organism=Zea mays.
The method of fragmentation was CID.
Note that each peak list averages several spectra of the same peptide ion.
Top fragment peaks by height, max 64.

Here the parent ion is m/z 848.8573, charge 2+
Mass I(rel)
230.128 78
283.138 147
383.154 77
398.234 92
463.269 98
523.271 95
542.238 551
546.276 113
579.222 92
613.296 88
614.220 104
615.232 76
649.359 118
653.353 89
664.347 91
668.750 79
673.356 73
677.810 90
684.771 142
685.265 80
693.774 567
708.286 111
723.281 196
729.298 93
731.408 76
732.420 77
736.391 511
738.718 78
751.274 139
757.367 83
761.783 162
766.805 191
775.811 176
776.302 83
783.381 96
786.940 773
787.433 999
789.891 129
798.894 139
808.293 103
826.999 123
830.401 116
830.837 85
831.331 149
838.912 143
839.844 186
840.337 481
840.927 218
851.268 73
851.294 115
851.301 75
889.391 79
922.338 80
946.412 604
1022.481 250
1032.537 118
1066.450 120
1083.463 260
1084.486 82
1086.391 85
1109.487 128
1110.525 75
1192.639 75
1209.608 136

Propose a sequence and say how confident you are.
{"FYGMDHGGGYHNWR": 0.99}

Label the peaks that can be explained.
a2 (283.138), y9 2+ (542.238), b5 (614.220), b5 iso1 (615.232), b12 2+ (668.750), y12-H2O 2+ (684.771), y12-NH3 2+ (685.265), y12 2+ (693.774), a6 (723.281), b6 (751.274), b13 2+ (761.783), y13-NH3 2+ (766.805), b7 (808.293), p-H2O 2+ (839.844), p-NH3 2+ (840.337), y7 (889.391), b9 (922.338), y8 (946.412), y9-NH3 (1066.450), y9 (1083.463)

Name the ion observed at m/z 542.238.
The peak at m/z 542.238 belongs to y9 2+, i.e. the last 9 residues (HGGGYHNWR), charge 2+.